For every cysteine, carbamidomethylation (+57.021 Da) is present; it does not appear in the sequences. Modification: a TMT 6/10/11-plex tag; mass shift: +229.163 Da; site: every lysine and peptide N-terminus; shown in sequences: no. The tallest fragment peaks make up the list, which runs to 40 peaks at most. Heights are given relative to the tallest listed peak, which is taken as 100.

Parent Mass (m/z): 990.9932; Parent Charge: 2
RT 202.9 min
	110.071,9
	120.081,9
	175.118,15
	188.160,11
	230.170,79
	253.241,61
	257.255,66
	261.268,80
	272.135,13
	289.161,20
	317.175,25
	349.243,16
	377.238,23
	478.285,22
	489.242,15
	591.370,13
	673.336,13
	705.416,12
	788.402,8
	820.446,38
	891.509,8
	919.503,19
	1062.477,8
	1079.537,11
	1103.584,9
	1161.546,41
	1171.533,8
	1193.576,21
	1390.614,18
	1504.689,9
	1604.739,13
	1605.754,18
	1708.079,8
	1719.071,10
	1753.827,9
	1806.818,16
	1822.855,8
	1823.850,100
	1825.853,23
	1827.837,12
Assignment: FTINDVCNWLAENR
Confidence: very high
Other candidates: none close
Modifications: only the fixed ones | Formula: C84[13C]4H134N23[15N]O26S | Calculated mass: 1979.9726 Da | Precursor mass error: -0.4 ppm | Backbone bonds with an ion: 11 of 13 | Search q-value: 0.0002 | Organism: Mytilus galloprovincialis | Observed mass: 1979.972 Da | Residues the ladder does not order: W9-L10, A11-E12
Ions assigned: 175.118 [y1] | 289.161 [y2] | 489.242 [y4] | 788.402 [y6] | 1062.477 [y8] | 1161.546 [y9] | 1390.614 [y11] | 1604.739 [y13] | 377.238 [b1] | 478.285 [b2] | 591.370 [b3] | 705.416 [b4] | 820.446 [b5] | 919.503 [b6] | 1079.537 [b7] | 1193.576 [b8] | 272.135 [y2-NH3] | 349.243 [a1] | 891.509 [a6] | 120.081 [Imm-F] | 230.170 [cleaved tag] | 1605.754 [y13 isotope]

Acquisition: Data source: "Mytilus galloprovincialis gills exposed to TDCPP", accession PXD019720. In terms of species, the sample is from Mytilus galloprovincialis. Sample details: run type: fraction series; material: gills; mixed conditions: control, solvent control (acetone) and TDCPP 10 µg/L at 7 and 28 days; extract: high pH reversed-phase peptide fraction; fraction: fraction 7. Enzymatic digestion was performed using trypsin. Data acquired on LTQ Orbitrap Elite.